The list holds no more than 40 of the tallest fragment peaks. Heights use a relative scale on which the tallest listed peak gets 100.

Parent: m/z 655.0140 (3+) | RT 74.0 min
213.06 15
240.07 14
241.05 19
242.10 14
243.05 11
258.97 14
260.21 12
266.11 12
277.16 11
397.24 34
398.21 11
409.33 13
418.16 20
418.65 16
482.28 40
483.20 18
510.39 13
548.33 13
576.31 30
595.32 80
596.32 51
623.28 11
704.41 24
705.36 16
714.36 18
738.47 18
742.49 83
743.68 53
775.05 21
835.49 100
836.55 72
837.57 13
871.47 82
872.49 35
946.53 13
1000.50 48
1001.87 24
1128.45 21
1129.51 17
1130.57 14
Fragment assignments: 260.21 y_2, 397.24 y_3, 510.39 y_4, 623.28 y_5, 738.47 y_6, 835.49 y_7, 418.16 y_7²⁺, 595.32 b_5, 742.49 b_6, 871.47 b_7, 1000.50 b_8, 1128.45 b_9, 946.53 y_8-NH3, 775.05 b_13-H2O²⁺, 482.28 b_4 or y_8²⁺, 398.21 y_3+i, 872.49 b_7+i, 1129.51 b_9+i
Call: RLPDLFEEQPDLLHQL (prob. 99%)
Modifications: none | Chemical formula: C89H139N23O27 | Monoisotopic mass: 1962.0211 Da | Error: -0.5 ppm | Bonds covered: 10 of 15 | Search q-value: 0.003

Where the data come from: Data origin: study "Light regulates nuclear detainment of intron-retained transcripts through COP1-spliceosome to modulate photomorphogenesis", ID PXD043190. Sample: Arabidopsis thaliana. Sample conditions: genotype: DCS6 overexpression (YFP tag); treatment: immunoprecipitation bait DCS6 (YFP tag). Proteins were subjected to digestion with trypsin. Peptides were fragmented with HCD and the spectra were recorded on Orbitrap Fusion. Low-resolution MS/MS; allow 0.5 m/z on fragment masses.